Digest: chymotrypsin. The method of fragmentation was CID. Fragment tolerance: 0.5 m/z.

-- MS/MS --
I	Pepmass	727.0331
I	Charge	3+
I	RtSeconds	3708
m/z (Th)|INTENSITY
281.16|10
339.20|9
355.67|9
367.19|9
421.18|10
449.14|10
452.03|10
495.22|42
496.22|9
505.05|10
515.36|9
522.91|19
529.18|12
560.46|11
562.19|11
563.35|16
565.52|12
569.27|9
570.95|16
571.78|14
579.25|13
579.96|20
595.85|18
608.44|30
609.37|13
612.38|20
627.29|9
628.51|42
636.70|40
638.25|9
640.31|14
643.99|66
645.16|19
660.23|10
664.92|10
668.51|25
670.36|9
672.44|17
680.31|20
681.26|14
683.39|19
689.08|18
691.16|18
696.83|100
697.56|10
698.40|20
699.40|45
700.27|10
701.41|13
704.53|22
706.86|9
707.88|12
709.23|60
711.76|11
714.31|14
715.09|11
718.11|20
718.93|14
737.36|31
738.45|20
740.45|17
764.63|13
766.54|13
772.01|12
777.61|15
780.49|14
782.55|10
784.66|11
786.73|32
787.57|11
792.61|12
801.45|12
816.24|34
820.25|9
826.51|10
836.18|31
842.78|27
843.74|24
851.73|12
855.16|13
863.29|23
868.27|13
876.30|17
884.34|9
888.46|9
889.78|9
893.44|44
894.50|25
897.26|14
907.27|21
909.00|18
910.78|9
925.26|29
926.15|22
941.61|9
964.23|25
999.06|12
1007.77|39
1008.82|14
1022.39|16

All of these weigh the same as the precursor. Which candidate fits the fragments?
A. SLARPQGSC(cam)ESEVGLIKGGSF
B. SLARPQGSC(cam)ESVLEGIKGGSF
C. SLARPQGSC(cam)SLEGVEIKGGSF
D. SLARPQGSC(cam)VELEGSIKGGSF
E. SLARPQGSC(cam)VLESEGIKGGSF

C
Matched fragment ions of the b and y series: 11 for A, 12 for B, 18 for C, 13 for D and 13 for E.

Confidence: 99%
Peak assignments:
ion	m/z
y4	367.19
y5	495.22
y5 isotope	496.22
b10++	522.91
b11++	579.25
y6	608.44
y6 isotope	609.37
y18+++	636.70
b12++	643.99
b13++	672.44
y7	737.36
b15++	786.73
y9	893.44
y9 isotope	894.50
b20++	1007.77
y10	1022.39